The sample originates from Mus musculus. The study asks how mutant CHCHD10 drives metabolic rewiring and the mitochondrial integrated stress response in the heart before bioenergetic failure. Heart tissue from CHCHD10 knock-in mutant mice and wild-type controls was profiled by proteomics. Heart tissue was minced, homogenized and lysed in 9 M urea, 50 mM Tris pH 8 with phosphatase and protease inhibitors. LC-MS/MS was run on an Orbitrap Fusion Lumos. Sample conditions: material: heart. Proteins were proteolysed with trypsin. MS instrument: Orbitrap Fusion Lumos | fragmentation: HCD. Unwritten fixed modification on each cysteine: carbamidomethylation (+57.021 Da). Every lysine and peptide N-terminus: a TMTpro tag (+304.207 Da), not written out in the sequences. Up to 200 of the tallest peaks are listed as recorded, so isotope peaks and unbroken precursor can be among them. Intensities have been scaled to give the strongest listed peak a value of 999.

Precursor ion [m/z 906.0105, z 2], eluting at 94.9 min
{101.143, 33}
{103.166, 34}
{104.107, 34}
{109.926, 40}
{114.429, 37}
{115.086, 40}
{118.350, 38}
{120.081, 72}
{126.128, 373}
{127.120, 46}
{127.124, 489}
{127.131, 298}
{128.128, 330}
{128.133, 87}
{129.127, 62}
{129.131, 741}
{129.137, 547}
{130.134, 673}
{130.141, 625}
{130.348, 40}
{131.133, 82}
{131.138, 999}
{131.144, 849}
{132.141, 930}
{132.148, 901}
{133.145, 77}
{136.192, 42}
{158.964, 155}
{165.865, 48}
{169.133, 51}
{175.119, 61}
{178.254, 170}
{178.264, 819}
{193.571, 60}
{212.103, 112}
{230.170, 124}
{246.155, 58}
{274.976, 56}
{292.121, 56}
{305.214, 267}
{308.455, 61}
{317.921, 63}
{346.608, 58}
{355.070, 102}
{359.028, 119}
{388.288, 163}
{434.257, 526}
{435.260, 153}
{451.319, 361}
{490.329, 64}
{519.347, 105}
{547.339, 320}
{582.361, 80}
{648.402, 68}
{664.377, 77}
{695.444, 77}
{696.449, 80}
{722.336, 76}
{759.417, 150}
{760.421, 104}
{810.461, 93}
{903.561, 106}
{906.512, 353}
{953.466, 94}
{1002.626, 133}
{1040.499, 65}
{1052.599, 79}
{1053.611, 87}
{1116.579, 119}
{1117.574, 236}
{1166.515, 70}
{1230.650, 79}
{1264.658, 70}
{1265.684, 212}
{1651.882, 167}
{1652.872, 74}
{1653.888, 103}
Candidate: ELPDLEDLMK
Confidence: near certain
PTMs: only the fixed ones | Molecular formula: C68[13C]14H137N13[15N]4O25S | Mass error: +1.2 ppm | Matched intensity: 69% | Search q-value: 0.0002 | Protein: Glyoxalase domain-containing protein 4 (Glod4, Q9CPV4) | Location: 210-219
Fragment annotation: tag reporter = 126.128, tag reporter = 127.120, tag reporter = 127.124, tag reporter = 127.131, tag reporter = 128.128, tag reporter = 128.133, tag reporter = 129.127, tag reporter = 129.131, tag reporter = 129.137, tag reporter = 130.134, tag reporter = 130.141, tag reporter = 131.133, tag reporter = 131.138, tag reporter = 131.144, tag reporter = 132.141, tag reporter = 132.148, tag reporter = 133.145, intact tag = 305.214, b1 = 434.257, b1+i = 435.260, y1 = 451.319, a2 = 519.347, b2 = 547.339, y2 = 582.361, y3 = 695.444, b4 = 759.417, b4+i = 760.421, y4 = 810.461, y6 = 1052.599, y6+i = 1053.611, b7 = 1116.579